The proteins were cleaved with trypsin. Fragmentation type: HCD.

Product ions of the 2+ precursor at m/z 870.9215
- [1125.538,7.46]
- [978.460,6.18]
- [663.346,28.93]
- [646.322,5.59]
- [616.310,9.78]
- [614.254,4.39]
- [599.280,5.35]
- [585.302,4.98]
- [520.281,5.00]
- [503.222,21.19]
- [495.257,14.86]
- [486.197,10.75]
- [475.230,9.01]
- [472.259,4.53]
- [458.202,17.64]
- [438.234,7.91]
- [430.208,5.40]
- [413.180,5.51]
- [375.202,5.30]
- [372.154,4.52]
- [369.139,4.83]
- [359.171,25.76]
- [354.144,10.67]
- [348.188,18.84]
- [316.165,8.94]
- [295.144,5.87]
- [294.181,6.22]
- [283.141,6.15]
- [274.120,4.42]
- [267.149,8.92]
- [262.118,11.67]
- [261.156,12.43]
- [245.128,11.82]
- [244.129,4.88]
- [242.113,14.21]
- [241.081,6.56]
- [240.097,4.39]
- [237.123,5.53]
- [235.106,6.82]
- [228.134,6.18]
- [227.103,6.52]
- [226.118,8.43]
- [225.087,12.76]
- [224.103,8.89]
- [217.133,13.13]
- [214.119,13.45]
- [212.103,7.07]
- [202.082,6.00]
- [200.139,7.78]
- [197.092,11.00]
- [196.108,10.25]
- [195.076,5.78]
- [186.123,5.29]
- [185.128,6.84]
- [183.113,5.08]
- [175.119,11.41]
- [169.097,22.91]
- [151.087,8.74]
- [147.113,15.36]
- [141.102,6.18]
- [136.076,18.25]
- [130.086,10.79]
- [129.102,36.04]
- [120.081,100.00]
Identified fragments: 147.113 [y(1)] | 261.156 [y(2)] | 348.188 [y(3)] | 495.257 [y(4)] | 663.346 [y(6)] | 978.460 [y(9)] | 1125.538 [y(10)] | 242.113 [b(2)] | 503.222 [b(4)] | 616.310 [b(5)] | 129.102 [y(1)-18] | 130.086 [y(1)-17] | 244.129 [y(2)-17] | 646.322 [y(6)-17] | 224.103 [b(2)-18] | 486.197 [b(4)-17] | 599.280 [b(5)-17] | 214.119 [a(2)] | 475.230 [a(4)] | 141.102 [internal PA-28] | 169.097 [internal PA] | 200.139 [internal NI-28] | 202.082 [internal SN] | 212.103 [internal NP] | 217.133 [internal PF-28] | 228.134 [internal NI] | 235.106 [internal FS] | 245.128 [internal PF] | 262.118 [internal FN] | 283.141 [internal NPA] | 316.165 [internal PAF] | 359.171 [internal PFN] | 375.202 [internal FNI] | 413.180 [internal SNNP] | 430.208 [internal NPAF] | 472.259 [internal PFNI] | 120.081 [imm F]
Matches:
  (cam)-SPFNIFSNNPAFSNK (medium, 65%)
Observed mass: 1739.828 Da